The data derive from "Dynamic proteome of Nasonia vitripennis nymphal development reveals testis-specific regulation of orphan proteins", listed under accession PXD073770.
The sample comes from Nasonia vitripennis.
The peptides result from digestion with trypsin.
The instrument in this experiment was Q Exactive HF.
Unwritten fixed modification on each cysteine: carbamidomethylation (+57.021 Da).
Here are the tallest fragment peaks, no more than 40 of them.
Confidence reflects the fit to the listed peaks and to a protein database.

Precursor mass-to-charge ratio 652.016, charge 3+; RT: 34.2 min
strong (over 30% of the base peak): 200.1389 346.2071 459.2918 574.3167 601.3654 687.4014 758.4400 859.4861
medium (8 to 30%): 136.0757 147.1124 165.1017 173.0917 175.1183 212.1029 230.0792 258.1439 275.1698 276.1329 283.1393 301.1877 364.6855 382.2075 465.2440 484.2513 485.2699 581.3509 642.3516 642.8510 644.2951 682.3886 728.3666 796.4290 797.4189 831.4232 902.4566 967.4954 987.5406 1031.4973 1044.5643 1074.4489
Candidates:
- AKPNAVTNNGQTALDIAQK	99%
Theoretical neutral mass: 1953.0280 Da
Bonds covered: 13 of 18
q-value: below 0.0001
Interpreted peaks:
| m/z | ion |
|---|---|
| 859.4861 | y_8 |
| 687.4014 | y_6 |
| 758.4400 | y_7 |
| 574.3167 | y_5 |
| 200.1389 | b_2 |
| 459.2918 | y_4 |
| 346.2071 | y_3 |
| 283.1393 | int PNA |
| 382.2075 | int PNAV |
| 796.4290 | b_8 |
| 147.1124 | y_1 |
| 275.1698 | y_2 |
| 212.1029 | int PN |
| 258.1439 | y_2-17 |
| 967.4954 | b_10 |
| 728.3666 | y_14-17^2 |
| 831.4232 | b_17-18^2 |
| 484.2513 | b_10^2 |
| 682.3886 | b_7 |
| 173.0917 | int TA |
| 485.2699 | y_9-18^2 |
| 1044.5643 | y_10 |
| 987.5406 | y_9 |
| 465.2440 | b_5-17 |